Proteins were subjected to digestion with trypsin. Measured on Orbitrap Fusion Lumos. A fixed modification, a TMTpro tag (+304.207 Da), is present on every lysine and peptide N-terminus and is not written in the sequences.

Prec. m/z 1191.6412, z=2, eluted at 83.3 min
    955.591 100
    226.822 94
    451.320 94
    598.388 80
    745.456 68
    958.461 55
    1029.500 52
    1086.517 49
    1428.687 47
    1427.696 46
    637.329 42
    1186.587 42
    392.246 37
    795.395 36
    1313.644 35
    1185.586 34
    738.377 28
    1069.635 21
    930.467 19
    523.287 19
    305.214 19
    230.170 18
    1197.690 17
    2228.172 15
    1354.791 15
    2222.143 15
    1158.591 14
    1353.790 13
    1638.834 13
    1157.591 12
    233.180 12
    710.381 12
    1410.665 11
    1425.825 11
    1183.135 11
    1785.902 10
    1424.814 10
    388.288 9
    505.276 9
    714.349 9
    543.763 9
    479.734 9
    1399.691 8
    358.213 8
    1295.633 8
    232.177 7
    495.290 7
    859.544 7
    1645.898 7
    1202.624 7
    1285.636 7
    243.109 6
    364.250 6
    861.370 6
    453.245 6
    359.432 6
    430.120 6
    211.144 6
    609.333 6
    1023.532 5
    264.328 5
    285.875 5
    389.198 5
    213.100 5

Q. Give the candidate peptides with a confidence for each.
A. SMNTGYAGVQNPLFFK, 99%

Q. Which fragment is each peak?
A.
y1: 451.320
y2: 598.388
y3: 745.456
y5: 955.591
y6: 1069.635
y7: 1197.690
y9: 1353.790
y10: 1424.814
b1: 392.246
b2: 523.287
b3: 637.329
b4: 738.377
b5: 795.395
b6: 958.461
b7: 1029.500
b8: 1086.517
b9: 1185.586
b10: 1313.644
b11: 1427.696
b2-H2O: 505.276
b10-H2O: 1295.633
b11-NH3: 1410.665
a1: 364.250
a2: 495.290
a3: 609.333
a4: 710.381
a6: 930.467
a9: 1157.591
a11: 1399.691
parent-NH3^2: 1183.135
PL internal: 211.144
QN internal: 243.109
PLF internal: 358.213
QNPL internal: 453.245
intact tag: 305.214
a9 M+1: 1158.591
b9 M+1: 1186.587
y9 M+1: 1354.791
y10 M+1: 1425.825

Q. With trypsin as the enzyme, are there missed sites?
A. None.

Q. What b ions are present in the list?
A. b1, b2, b3, b4, b5, b6, b7, b8, b9, b10 and b11.

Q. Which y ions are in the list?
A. y1, y2, y3, y5, y6, y7, y9 and y10.

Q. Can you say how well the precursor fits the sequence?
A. m/z calculated: 1191.6422. Resulting error: -0.9 ppm.